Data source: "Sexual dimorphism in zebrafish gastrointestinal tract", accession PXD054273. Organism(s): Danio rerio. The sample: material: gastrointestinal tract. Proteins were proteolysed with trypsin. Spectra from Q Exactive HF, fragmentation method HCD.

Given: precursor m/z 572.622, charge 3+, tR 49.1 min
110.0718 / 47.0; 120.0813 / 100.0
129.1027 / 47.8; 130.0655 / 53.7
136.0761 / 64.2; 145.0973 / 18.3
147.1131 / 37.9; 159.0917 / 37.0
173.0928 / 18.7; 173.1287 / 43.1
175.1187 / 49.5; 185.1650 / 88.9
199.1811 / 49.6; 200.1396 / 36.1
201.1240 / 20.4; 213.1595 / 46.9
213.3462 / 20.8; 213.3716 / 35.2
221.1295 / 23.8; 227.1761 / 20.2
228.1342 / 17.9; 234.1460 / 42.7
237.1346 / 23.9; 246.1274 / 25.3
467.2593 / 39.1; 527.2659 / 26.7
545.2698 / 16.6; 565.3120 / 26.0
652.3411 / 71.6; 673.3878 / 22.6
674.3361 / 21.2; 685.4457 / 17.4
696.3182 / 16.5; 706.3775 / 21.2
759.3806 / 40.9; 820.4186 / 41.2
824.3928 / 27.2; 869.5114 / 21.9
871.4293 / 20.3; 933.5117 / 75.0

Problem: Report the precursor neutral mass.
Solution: 1714.844 Da. Working: subtract the proton mass 1.00728 from the m/z, then multiply by 3.

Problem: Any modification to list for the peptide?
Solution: Affirmative: carbamidomethylation on D8.

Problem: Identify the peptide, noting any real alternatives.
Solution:
#1 IIVHENWD[Carbamidomethyl]SYNIR: 90%

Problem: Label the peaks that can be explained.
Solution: [(175.12, "y1"), (565.31, "y4"), (652.34, "y5"), (824.39, "y6"), (227.18, "b2"), (706.38, "b6"), (199.18, "a2"), (110.07, "Imm-H"), (136.08, "Imm-Y"), (159.09, "Imm-W")]

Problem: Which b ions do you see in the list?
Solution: b2 and b6.

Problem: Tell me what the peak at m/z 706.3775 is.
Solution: The signal at m/z 706.3775 is annotated b6: the first 6 residues (IIVHEN), charge 1+.